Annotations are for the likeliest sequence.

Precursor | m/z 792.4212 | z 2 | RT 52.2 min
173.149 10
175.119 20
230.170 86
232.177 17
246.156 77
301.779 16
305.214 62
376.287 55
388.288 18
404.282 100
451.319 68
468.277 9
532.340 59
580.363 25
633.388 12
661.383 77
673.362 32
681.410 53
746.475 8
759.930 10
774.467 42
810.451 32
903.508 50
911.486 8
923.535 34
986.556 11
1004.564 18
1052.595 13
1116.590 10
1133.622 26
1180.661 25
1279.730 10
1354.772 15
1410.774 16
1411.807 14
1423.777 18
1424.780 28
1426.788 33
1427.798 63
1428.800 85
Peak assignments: 175.119 [y1]; 246.156 [y2]; 305.214 [intact tag]; 468.277 [b1]; 673.362 [y6]; 911.486 [b6]
First choice: (tmtpro)-YGLASDNVVDAR
P(correct): 0.90
PTMs: a TMTpro tag on the N-terminus
Formula: C62[13C]7H111N17[15N]2O23
Calculated monoisotopic mass: 1582.8276 Da
Precursor mass error: +0.2 ppm
Explained intensity: 15%
Residues whose order the peaks leave open: G2-D6, N7-D10
Likely co-fragmented peptide: (tmtpro)-VQELETEK(tmtpro), 2+, precursor 792.46. Ions: 451.319 [y1]; 532.340 [b2]; 580.363 [y2]; 661.383 [b3]; 681.410 [y3]; 774.467 [b4]; 810.451 [y4]; 903.508 [b5]; 923.535 [y5]; 1004.564 [b6]

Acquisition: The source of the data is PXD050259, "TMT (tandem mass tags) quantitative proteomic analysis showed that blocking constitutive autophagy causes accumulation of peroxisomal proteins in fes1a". Species sampled: Arabidopsis thaliana. The study asks how autophagy contributes to acquired thermotolerance in Arabidopsis lacking the HSP70 co-chaperone FES1a. atg7 and atg7 fes1a seedlings were heat-acclimated, exposed to lethal heat stress and allowed to recover for 24 h, with unstressed seedlings as controls, in three biological replicates. Proteomes were compared by TMT quantitative proteomics. Recorded for this sample: material: seedlings; medium: MS solid medium. Digestion enzyme: trypsin. Instrument: Q Exactive HF, HCD.